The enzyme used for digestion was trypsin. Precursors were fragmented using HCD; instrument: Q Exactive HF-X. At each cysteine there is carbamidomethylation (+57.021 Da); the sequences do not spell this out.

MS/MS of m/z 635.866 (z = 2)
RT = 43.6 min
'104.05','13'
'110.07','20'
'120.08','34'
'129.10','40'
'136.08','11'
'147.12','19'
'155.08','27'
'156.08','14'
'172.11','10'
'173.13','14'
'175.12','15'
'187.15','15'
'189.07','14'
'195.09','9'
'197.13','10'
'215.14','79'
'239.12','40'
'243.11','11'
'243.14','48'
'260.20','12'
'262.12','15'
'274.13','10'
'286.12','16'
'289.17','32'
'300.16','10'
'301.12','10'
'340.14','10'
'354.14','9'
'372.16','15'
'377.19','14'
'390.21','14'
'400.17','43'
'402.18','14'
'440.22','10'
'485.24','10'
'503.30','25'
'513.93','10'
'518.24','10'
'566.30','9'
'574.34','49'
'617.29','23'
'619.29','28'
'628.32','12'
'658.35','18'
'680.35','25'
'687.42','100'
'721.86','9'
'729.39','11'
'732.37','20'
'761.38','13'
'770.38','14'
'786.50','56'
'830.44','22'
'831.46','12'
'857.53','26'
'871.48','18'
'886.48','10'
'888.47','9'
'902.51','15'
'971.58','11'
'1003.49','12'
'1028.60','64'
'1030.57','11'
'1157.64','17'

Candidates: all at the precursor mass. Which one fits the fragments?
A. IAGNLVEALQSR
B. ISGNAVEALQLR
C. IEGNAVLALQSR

Option C.

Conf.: 0.90
Explained peaks:
mz,ion
175.12,y1
215.14,a2
243.11,internal GNA
243.14,b2
300.16,b3
301.12,internal EGN
372.16,internal EGNA
390.21,y3
485.24,b5
503.30,y4
566.30,b6-H2O
574.34,y5
687.42,y6
786.50,y7
857.53,y8
971.58,y9
1028.60,y10
1157.64,y11
Probably co-isolated: ADFNVPMKDGVITNDNR, 3+, precursor 635.99. Ions: y2 289.17, y4 518.24, y5 619.29, y6 732.37, y8 888.47, y9 1003.49